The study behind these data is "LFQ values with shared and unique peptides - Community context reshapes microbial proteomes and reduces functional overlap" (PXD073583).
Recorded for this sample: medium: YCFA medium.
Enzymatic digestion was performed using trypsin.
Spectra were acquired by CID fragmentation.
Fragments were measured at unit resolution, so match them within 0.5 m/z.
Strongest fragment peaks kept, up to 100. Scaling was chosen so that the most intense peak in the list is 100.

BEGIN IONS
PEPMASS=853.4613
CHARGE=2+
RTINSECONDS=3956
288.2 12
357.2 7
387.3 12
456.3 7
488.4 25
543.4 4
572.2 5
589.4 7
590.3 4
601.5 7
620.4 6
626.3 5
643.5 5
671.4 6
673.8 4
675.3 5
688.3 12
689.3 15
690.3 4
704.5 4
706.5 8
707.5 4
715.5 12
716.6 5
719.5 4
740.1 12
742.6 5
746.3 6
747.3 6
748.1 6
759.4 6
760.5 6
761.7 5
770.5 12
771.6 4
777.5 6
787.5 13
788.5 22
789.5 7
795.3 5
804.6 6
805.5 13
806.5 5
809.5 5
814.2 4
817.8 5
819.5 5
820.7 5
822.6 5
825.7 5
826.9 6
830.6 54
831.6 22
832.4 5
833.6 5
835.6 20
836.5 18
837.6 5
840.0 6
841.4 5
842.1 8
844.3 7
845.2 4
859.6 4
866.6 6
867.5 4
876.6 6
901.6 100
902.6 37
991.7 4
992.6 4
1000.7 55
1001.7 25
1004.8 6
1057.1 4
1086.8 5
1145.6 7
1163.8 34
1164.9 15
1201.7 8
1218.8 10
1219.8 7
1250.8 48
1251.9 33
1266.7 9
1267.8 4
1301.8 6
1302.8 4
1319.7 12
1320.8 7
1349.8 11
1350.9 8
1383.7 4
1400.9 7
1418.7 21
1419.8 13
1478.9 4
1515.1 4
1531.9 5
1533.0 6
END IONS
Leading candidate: LNEVSYVADNITVLR
Chance of being right: 99%
Next best: none
Molecular formula: C75H124N20O25
Error: +2.0 ppm
Explained intensity: 69%
Organism: Butyrivibrio fibrisolvens
Measured neutral mass: 1704.908 Da
Peak identities: 288.2 (y2) | 387.3 (y3) | 488.4 (y4) | 601.5 (y5) | 715.5 (y6) | 830.6 (y7) | 901.6 (y8) | 1000.7 (y9) | 1163.8 (y10) | 1250.8 (y11) | 1349.8 (y12) | 1478.9 (y13) | 740.1 (y13²⁺) | 357.2 (b3) | 456.3 (b4) | 543.4 (b5) | 706.5 (b6) | 805.5 (b7) | 876.6 (b8) | 991.7 (b9) | 1218.8 (b11) | 1319.7 (b12) | 1418.7 (b13) | 1531.9 (b14) | 689.3 (b6-NH3) | 787.5 (b7-H2O) | 788.5 (b7-NH3) | 1201.7 (b11-NH3) | 1301.8 (b12-H2O) | 777.5 (a7) | 690.3 (b6-NH3 isotope) | 707.5 (b6 isotope) | 716.6 (y6 isotope) | 789.5 (b7-NH3 isotope) | 806.5 (b7 isotope) | 831.6 (y7 isotope) | 902.6 (y8 isotope) | 1001.7 (y9 isotope) | 1164.9 (y10 isotope) | 1219.8 (b11 isotope) | 1251.9 (y11 isotope) | 1320.8 (b12 isotope) | 1350.9 (y12 isotope) | 1419.8 (b13 isotope)